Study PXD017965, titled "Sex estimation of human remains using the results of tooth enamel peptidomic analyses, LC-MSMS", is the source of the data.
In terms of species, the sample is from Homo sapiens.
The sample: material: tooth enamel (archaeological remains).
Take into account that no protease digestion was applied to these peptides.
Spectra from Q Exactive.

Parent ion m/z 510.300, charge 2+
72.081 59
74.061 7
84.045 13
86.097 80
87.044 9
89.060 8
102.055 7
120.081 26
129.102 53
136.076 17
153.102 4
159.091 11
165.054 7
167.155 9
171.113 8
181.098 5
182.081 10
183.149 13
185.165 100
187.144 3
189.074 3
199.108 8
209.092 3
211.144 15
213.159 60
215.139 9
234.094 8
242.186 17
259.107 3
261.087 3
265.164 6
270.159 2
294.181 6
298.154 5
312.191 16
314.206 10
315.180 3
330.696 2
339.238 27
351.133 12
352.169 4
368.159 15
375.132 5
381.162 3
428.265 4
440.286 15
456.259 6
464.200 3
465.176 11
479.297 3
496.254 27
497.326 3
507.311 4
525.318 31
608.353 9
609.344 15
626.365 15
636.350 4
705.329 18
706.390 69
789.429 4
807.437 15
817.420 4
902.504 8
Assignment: VLTPLKWY
Certainty: secure
Could also be: none
Chemical formula: C52H78N10O11
Calculated monoisotopic mass: 1018.5852 Da
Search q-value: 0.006
Ion assignments:
182.081	y1
368.159	y2
496.254	y3
609.344	y4
706.390	y5
807.437	y6
213.159	b2
314.206	b3
789.429	y6-H2O
902.504	y7-H2O
185.165	a2
171.113	int TP-CO
181.098	int TP-H2O
183.149	int PL-CO
187.144	int LT-CO
199.108	int TP
211.144	int PL
215.139	int LT
242.186	int LK
294.181	int LTP-H2O
312.191	int LTP
315.180	int KW
339.238	int PLK
428.265	int LKW
440.286	int TPLK
525.318	int PLKW
72.081	Imm-V
74.061	Imm-T
86.097	Imm-L/I
136.076	Imm-Y
159.091	Imm-W